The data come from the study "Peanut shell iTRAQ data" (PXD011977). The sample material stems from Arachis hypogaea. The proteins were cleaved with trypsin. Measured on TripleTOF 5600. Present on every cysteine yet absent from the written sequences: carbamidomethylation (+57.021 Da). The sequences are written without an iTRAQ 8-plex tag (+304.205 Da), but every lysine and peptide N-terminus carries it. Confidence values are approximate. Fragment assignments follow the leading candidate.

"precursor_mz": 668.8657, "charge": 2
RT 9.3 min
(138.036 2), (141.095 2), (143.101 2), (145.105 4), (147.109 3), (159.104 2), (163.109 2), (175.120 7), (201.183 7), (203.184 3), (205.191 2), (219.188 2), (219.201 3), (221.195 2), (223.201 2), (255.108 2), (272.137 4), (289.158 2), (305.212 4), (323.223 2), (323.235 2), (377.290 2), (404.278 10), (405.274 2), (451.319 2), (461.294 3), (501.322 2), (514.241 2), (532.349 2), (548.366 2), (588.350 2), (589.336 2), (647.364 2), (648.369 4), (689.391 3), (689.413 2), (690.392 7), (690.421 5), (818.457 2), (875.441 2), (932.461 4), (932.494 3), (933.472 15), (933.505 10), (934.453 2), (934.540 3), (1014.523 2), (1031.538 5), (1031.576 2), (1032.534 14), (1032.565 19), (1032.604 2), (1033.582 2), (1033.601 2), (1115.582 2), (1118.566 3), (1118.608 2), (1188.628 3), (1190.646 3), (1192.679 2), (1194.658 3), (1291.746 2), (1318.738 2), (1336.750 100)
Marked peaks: none made
Likeliest peptide: none found